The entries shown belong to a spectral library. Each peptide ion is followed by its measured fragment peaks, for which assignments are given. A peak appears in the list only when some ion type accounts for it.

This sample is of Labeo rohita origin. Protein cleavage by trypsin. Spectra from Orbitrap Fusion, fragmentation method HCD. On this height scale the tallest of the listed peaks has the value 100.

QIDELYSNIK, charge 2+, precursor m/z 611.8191
101.070 11 [a1]
102.054 15 [immonium E]
129.101 100 [y1-H2O]
130.085 30 [y1-NH3]
136.075 91 [immonium Y]
147.112 51 [y1]
214.153 64 [a2]
224.137 12 [b2-H2O]
225.122 16 [b2-NH3]
242.148 25 [b2]
260.196 15 [y2]
339.165 11 [b3-H2O]
340.148 31 [b3-NH3]
358.160 10 [int(IDE)]
365.145 9 [int(YSN)]
374.236 10 [y3]
461.268 38 [y4]
468.207 8 [b4-H2O]
469.192 20 [b4-NH3]
581.285 18 [b5-H2O]
602.810 66 [p-H2O(2+)]
624.332 74 [y5]
737.413 39 [y6]
866.451 21 [y7]
945.431 15 [b8-H2O]
981.478 69 [y8]
1058.516 11 [b9-H2O]
Estimated confidence: 99%